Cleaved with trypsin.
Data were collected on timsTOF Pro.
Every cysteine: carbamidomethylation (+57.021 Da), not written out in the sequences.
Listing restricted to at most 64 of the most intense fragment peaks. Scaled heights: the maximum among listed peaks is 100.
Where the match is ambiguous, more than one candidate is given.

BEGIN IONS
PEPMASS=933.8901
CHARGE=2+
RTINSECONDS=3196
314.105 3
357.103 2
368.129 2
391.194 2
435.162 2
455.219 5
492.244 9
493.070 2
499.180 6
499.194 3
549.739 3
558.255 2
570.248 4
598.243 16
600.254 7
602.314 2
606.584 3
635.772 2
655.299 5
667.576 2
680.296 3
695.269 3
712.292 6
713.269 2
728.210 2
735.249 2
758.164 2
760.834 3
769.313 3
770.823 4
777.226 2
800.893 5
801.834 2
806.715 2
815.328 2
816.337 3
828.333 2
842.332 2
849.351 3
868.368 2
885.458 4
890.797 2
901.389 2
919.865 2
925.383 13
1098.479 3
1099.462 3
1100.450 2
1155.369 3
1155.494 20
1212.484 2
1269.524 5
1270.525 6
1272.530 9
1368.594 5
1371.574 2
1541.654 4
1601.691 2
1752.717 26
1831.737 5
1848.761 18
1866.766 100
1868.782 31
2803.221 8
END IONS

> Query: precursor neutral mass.
1865.766 Da, from (m/z − 1.00728) × 2.

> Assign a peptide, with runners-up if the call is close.
NPDGDVNGPWCYTTDR
Posterior probability: 99%

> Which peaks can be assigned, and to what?
1866.766 is prec, 1752.717 is y15, 1155.494 is y9, 598.243 is b6, 925.383 is prec-17^2, 492.244 is y4, 499.180 is b5, 1270.525 is y10 13C, 712.292 is b7, 1368.594 is y11, 655.299 is y5, 1269.524 is y10, 770.823 is y13^2, 549.739 is y8^2, 1098.479 is y8, 849.351 is b9-17, 695.269 is b7-17, 769.313 is b8, 1212.484 is b11, 868.368 is y15-17^2, 828.333 is y14^2, 391.194 is y3, 815.328 is y6

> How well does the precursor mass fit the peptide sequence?
We calculate m/z 933.8892, so the error is +0.9 ppm.